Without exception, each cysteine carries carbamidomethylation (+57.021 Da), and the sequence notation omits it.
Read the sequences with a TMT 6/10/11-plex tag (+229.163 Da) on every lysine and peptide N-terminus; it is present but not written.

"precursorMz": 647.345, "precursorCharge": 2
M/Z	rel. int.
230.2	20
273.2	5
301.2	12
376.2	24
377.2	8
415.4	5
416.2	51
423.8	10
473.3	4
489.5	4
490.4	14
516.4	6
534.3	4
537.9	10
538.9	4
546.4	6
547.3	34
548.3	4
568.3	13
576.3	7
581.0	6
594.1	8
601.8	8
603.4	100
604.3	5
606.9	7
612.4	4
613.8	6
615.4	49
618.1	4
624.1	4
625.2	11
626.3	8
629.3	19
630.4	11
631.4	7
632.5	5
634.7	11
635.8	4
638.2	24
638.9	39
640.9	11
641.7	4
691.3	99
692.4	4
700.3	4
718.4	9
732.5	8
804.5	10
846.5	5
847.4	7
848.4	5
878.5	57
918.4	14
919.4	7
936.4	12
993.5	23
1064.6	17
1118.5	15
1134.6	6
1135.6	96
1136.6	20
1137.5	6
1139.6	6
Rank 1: ADCDLNK [confident]
Modifications: only the fixed ones | Theoretical neutral mass: 1292.6800 Da | Bond coverage: 6 of 6 | Neutral mass: 1292.675 Da | Order not fixed by the main ion series: none
Ion assignments: 273.2 -> a1 | 301.2 -> b1 | 376.2 -> y1 | 377.2 -> y1 isotope | 416.2 -> b2 | 473.3 -> y2-NH3 | 490.4 -> y2 | 576.3 -> b3 | 603.4 -> y3 | 604.3 -> y3 isotope | 638.2 -> p-H2O++ | 691.3 -> b4 | 692.4 -> b4 isotope | 718.4 -> y4 | 804.5 -> b5 | 878.5 -> y5 | 918.4 -> b6 | 919.4 -> b6 isotope | 993.5 -> y6

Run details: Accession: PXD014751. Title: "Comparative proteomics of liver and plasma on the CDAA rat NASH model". Sample from Rattus norvegicus. Sample details: strain: Han Wistar (RjHan:WI); time: 12 weeks on diet; diet: CDAA and CSAA animals mixed in one TMT plex. Proteins were proteolysed with trypsin. Instrument used: Orbitrap Fusion Lumos. Fragmentation used: CID. MS2 resolution: low (0.5 m/z tolerance).